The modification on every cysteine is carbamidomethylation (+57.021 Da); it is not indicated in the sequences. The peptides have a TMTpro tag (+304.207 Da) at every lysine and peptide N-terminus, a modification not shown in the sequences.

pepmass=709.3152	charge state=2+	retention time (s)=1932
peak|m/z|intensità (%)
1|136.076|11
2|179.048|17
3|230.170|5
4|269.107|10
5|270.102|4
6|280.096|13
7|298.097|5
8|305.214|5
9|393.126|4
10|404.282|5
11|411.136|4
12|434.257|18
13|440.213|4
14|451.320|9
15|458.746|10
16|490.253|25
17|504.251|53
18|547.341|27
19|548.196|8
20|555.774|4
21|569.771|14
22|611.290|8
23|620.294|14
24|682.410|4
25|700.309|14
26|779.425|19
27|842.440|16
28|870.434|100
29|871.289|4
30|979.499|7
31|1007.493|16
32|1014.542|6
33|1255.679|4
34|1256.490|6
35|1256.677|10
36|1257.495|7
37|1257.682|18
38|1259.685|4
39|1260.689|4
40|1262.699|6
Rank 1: EIYCHMTC
Estimated confidence: 99%
Modifications: only the fixed ones | Chemical formula: C53[13C]7H93N13[15N]2O18S3 | Calculated monoisotopic mass: 1416.6161 Da | Precursor error: -0.2 ppm | Backbone bonds with an ion: 6 of 7 | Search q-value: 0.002 | From protein: Guanine nucleotide-binding protein G(o) subunit alpha (Gnao1, P18872) | Species: Mus musculus | Order taken from the database: Y3-C4
Identified fragments: 179.048 y1 | 280.096 y2 | 411.136 y3 | 548.196 y4 | 871.289 y6 | 434.257 b1 | 547.341 b2 | 870.434 b4 | 1007.493 b5 | 504.251 b5^2 | 569.771 b6^2 | 620.294 b7^2 | 393.126 y3-H2O | 611.290 b7-H2O^2 | 682.410 a3 | 842.440 a4 | 979.499 a5 | 700.309 parent-H2O^2 | 269.107 int(HM) | 270.102 int(CH-CO) | 298.097 int(CH) | 136.076 imm(Y) | 305.214 whole tag

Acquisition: The material is from Mus musculus. Sample conditions: extract: streptavidin-enriched biotinylated proteins; fraction: fraction 4. The proteins were cleaved with trypsin. Peptide fragmentation: HCD.